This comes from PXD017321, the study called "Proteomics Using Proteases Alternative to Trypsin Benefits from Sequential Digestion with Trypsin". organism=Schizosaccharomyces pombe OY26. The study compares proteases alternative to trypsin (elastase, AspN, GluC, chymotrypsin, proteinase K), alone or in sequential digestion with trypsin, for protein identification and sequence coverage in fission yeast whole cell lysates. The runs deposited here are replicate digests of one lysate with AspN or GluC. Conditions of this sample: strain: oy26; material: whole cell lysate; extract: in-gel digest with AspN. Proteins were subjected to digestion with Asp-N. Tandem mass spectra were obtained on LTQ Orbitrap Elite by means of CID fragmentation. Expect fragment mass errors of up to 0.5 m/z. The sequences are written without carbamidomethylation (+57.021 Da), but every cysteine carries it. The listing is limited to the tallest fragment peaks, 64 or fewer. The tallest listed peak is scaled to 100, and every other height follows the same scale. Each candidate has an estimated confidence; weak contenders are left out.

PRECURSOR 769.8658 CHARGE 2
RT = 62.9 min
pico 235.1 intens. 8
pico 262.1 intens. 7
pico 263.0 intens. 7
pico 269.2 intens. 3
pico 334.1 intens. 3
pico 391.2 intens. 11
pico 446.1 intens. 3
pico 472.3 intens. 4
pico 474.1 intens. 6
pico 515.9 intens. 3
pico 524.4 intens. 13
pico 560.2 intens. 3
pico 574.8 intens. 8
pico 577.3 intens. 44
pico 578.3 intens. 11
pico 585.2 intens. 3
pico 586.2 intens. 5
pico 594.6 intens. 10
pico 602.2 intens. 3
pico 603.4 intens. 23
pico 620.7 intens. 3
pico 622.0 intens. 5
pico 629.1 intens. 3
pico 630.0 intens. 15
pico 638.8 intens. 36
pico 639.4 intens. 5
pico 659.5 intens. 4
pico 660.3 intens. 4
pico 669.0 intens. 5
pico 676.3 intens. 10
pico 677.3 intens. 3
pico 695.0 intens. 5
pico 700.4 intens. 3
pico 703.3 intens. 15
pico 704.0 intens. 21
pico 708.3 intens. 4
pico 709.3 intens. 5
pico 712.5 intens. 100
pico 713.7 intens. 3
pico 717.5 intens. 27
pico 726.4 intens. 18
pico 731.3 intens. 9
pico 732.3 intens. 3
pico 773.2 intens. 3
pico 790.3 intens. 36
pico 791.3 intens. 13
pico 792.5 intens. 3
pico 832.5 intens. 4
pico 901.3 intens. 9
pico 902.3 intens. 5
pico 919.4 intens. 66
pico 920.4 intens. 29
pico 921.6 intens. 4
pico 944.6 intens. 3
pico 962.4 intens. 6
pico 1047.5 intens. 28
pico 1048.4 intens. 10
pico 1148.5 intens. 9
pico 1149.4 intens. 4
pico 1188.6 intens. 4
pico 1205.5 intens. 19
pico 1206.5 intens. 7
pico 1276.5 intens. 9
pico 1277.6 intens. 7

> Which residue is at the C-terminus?
Serine (S)

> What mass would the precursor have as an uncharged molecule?
By the relation M = (m/z − 1.00728) × 2, M is 1537.717 Da.

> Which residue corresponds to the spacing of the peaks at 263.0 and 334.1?
A residue mass of 71.0, that of alanine (A), matches the observed gap of 71.1.

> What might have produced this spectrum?
DFAGTKENVWERS
Est. probability: 99%

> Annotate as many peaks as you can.
262.1: y2+, 577.3: y4+, 676.3: y5+, 790.3: y6+, 919.4: y7+, 1047.5: y8+, 524.4: y8++, 1205.5: y10+, 603.4: y10++, 1276.5: y11+, 638.8: y11++, 712.5: y12++, 263.0: b2+, 334.1: b3+, 962.4: b9+, 717.5: b12++, 560.2: y4-NH3+, 773.2: y6-NH3+, 901.3: y7-H2O+, 703.3: y12-H2O++, 474.1: b5-H2O+, 602.2: b6-H2O+, 731.3: b7-H2O+, 235.1: a2+, 391.2: y3+ or b4+, 574.8: y9++ or b10++, 1148.5: y9+ or b10+, 578.3: y4+ M+1, 677.3: y5+ M+1, 791.3: y6+ M+1, 920.4: y7+ M+1, 1048.4: y8+ M+1, 1206.5: y10+ M+1

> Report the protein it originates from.
Probable ketol-acid reductoisomerase, mitochondrial (ilv5, P78827), residues 59 to 71.

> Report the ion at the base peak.
m/z 712.5 is due to y12++, that is, the last 12 residues (FAGTKENVWERS), charge 2+.

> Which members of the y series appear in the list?
y2, y4, y5, y6, y7, y8, y10, y11 and y12.